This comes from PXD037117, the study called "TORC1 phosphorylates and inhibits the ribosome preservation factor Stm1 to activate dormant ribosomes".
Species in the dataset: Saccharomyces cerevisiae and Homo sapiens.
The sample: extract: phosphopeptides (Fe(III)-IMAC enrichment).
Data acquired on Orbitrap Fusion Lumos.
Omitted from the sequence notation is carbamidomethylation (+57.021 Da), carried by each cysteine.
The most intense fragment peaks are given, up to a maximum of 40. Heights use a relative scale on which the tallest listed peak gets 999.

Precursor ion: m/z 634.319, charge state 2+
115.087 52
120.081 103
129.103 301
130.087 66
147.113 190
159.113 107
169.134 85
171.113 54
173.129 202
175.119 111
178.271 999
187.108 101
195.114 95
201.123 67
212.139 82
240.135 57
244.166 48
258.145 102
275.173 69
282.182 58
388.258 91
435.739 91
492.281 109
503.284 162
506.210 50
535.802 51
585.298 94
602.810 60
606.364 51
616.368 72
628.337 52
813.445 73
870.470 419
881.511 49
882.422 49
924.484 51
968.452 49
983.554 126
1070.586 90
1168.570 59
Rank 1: VSLGS[+79.9663]QIDLQK, 0.99
Modified residues: phosphorylation on S5 | Elemental formula: C51H91N14O21P | Theoretical neutral mass: 1266.6221 Da | Matched intensity: 58% | Bonds covered: 8 of 10 | Precursor neutral mass: 1266.623 Da | Residues the ladder does not order: G4-Q6
Interpreted peaks: 129.103 = y1-H2O; 130.087 = y1-NH3; 147.113 = y1; 159.113 = a2; 171.113 = int(LG); 173.129 = int(SL-CO); 187.108 = b2; 201.123 = int(SL); 258.145 = y2-NH3; 275.173 = y2; 282.182 = b3-H2O; 388.258 = y3; 435.739 = y8-H3PO4²⁺; 492.281 = y9-H3PO4²⁺; 503.284 = y4; 506.210 = b5-H2O; 535.802 = y10-H3PO4²⁺; 616.368 = y5; 813.445 = y7-H3PO4; 870.470 = y8-H3PO4; 968.452 = y8; 983.554 = y9-H3PO4; 1070.586 = y10-H3PO4; 1168.570 = y10